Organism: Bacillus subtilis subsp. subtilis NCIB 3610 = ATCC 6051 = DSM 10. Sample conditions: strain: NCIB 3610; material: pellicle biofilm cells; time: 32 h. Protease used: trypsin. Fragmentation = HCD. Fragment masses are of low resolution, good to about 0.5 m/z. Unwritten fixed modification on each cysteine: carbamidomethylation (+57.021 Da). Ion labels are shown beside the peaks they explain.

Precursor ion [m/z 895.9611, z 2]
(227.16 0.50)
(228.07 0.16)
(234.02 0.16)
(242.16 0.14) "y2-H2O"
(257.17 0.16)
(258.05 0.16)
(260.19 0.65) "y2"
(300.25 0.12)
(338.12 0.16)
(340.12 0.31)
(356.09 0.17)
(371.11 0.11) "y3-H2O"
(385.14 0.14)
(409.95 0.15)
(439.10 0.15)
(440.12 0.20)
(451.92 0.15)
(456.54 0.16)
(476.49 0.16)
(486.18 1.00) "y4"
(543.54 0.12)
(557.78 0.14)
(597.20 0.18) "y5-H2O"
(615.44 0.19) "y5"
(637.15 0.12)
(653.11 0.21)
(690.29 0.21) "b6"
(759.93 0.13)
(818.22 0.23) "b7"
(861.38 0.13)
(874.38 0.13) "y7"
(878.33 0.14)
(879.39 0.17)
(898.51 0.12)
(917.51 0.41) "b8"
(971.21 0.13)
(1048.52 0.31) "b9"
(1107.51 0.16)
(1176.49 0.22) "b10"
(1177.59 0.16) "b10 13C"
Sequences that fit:
#1 ASIDRFQVMQEPELK [0.99]
Formula: C78H127N21O25S | Error: +2.4 ppm | Cleavages seen: 7 of 14 | Protein: Uncharacterized N-acetyltransferase YfmK (yfmK, O34536) | Order not shown by the fragments: A1-F6, P12-E13, L14-K15